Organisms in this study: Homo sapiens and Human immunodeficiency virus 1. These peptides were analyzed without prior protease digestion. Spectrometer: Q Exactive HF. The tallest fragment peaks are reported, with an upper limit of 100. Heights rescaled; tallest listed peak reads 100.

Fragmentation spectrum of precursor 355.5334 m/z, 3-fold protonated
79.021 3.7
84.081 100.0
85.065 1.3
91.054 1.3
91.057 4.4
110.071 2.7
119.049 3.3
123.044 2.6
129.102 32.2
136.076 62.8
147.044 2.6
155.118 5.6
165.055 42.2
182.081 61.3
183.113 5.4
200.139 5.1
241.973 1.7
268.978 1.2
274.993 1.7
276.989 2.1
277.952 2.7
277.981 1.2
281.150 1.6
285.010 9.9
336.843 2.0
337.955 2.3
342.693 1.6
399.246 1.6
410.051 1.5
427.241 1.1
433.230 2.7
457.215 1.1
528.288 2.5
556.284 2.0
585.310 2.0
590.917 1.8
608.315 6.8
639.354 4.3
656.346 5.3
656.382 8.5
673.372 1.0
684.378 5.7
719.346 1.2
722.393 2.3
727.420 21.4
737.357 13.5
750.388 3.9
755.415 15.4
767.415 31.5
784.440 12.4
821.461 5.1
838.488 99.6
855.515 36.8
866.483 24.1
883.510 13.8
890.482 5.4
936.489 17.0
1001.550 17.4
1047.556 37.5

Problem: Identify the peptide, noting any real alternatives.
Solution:
- KAKEGRNVY, probability 99%

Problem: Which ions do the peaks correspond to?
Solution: y1 182.081 | y2 281.150 | y5 608.315 | y6 737.357 | y7++ 433.230 | y8 936.489 | b2 200.139 | b7 784.440 | b8 883.510 | y6-H2O 719.346 | b2-NH3 183.113 | b7-NH3 767.415 | b8-NH3 866.483 | a8 855.515 | int(GRNV) 427.241 | int(EGRN) 457.215 | imm(K-NH3) 84.081 | imm(Y) 136.076

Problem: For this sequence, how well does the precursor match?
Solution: m/z (calc) = 355.5331; error = +0.9 ppm.

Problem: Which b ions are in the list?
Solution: b2, b7 and b8.

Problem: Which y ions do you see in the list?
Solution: y1, y2, y5, y6, y7 and y8.